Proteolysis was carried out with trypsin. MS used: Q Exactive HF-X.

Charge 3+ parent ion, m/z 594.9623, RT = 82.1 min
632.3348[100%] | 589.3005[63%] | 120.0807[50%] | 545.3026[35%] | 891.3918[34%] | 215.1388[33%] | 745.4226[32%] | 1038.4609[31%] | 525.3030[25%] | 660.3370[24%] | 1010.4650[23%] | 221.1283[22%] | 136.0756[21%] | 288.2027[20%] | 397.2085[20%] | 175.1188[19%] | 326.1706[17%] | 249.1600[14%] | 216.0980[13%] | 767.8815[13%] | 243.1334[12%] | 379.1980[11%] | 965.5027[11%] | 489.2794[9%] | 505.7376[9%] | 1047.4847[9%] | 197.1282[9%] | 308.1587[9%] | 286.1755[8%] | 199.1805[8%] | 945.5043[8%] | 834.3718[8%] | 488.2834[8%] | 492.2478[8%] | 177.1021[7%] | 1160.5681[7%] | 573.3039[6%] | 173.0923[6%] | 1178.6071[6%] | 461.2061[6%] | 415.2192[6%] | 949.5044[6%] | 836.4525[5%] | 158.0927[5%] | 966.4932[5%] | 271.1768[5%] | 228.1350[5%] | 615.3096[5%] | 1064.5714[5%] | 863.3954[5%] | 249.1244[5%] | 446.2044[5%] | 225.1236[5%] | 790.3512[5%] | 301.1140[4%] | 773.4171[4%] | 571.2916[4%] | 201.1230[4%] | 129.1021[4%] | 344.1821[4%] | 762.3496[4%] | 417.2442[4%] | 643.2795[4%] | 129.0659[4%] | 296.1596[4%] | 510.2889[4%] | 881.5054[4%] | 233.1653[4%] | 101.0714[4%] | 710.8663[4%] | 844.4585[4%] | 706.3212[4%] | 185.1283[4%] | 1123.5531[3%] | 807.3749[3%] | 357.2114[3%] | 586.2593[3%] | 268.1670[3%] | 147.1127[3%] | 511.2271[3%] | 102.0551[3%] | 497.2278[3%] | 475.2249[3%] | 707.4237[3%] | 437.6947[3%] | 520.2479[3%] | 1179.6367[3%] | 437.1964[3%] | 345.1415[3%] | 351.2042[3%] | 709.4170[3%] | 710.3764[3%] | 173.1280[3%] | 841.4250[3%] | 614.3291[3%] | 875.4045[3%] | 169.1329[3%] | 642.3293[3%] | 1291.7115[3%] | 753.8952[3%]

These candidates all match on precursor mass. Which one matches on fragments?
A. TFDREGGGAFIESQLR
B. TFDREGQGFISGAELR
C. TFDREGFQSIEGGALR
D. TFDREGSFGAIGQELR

B = TFDREGQGFISGAELR.

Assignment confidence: 99%
Peak annotations: 175.1188 y_1, 288.2027 y_2, 417.2442 y_3, 488.2834 y_4, 545.3026 y_5, 632.3348 y_6, 745.4226 y_7, 949.5044 y_9, 710.3764 y_13 2+, 767.8815 y_14 2+, 841.4250 y_15 2+, 249.1244 b_2, 520.2479 b_4, 706.3212 b_6, 834.3718 b_7, 891.3918 b_8, 446.2044 b_8 2+, 1038.4609 b_9, 158.0927 y_1-NH3, 271.1768 y_2-NH3, 614.3291 y_6-H2O, 615.3096 y_6-NH3, 308.1587 y_6-NH3 2+, 345.1415 b_6-NH3 2+, 437.1964 b_8-H2O 2+, 437.6947 b_8-NH3 2+, 511.2271 b_9-NH3 2+, 221.1283 a_2, 863.3954 a_8, 1010.4650 a_9, 129.0659 int(GA), 173.1280 int(IS-CO), 201.1230 int(IS), 216.0980 int(SGA), 101.0714 imm(Q), 102.0551 imm(E), 120.0807 imm(F)
Further peaks fit a co-eluting peptide: EITALAPPTM[+15.9949]K/2 at m/z 594.32, with 147.1127 y_1, 243.1334 b_2, 344.1821 b_3, 415.2192 b_4, 492.2478 y_4, 589.3005 y_5, 660.3370 y_6, 773.4171 y_7, 844.4585 y_8, 945.5043 y_9